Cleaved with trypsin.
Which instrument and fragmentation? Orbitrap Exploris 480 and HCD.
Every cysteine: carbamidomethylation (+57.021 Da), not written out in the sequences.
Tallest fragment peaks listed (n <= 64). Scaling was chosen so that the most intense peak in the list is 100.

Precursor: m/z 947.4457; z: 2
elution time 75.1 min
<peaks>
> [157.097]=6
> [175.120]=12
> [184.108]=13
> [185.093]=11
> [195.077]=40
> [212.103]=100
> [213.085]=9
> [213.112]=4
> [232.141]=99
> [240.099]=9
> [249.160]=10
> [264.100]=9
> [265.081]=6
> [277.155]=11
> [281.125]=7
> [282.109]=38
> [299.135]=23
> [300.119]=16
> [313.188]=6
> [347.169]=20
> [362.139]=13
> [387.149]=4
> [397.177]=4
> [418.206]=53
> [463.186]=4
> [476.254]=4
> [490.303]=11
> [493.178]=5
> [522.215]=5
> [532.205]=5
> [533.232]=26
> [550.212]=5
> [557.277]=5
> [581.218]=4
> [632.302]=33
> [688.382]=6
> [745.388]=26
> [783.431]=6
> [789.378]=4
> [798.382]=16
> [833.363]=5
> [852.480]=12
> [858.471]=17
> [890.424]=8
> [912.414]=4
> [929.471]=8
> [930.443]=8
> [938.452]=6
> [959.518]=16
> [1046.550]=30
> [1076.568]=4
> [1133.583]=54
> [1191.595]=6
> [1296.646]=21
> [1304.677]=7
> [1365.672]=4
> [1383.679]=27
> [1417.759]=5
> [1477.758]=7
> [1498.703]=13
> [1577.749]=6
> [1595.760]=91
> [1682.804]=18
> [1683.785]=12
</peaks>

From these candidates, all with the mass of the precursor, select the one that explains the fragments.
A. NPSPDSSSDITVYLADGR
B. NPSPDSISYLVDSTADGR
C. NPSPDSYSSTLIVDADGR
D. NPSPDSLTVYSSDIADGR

NPSPDSYSSTLIVDADGR, candidate C. Matched fragment ions of the b and y series: 13 for A, 13 for B, 20 for C and 13 for D.

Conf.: almost certain, 99%
Explained peaks: 212.103 b2; 232.141 y2; 1595.760 y15; 1133.583 y11; 418.206 y4; 195.077 b2-NH3; 282.109 b3-NH3; 632.302 y6; 1046.550 y10; 1383.679 y13; 533.232 y5; 745.388 y7; 299.135 b3; 1296.646 y12; 347.169 y3; 1682.804 y16; 858.471 y8; 959.518 y9; 798.382 y15^2; 300.119 int SPD; 184.108 a2; 1498.703 y14; 175.120 y1; 185.093 int PS; 213.085 int PD; 890.424 y17^2; 281.125 b3-H2O; 1577.749 y15-H2O; 157.097 int PS-CO; 550.212 int PDSYS; 789.378 y15-H2O^2; 581.218 b6-NH3; 463.186 int PDSY; 1365.672 y13-H2O